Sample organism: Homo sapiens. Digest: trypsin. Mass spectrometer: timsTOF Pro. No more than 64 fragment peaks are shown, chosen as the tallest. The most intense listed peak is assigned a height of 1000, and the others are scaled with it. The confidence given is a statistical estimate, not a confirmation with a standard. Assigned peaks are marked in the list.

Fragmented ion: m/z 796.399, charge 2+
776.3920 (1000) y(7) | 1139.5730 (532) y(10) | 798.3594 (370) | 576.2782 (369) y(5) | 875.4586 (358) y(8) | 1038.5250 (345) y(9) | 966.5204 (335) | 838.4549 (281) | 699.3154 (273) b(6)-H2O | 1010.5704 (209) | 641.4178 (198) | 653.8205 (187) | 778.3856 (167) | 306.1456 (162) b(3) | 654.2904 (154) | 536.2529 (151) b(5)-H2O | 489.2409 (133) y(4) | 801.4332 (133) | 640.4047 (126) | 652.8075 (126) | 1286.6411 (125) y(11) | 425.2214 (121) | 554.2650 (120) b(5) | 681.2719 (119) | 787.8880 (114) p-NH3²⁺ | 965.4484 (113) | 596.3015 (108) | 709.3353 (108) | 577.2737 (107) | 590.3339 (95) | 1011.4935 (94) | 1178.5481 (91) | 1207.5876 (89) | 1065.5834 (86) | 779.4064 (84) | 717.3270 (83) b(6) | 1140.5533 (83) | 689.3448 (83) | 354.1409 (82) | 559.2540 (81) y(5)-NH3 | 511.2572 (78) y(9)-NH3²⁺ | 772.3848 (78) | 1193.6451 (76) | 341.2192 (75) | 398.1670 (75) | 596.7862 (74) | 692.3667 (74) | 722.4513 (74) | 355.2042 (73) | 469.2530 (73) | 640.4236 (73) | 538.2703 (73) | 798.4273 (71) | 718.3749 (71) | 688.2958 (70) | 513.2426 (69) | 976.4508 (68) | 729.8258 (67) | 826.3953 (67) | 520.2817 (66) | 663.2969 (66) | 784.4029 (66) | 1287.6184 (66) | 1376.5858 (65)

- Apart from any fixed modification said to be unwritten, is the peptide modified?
  No reportable modification.

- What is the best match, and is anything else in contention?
  SAFFTYVSLSQEGR
Confidence in the match: 0.99

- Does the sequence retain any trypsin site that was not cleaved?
  None present.

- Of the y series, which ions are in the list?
  y4, y5, y7, y8, y9, y10 and y11.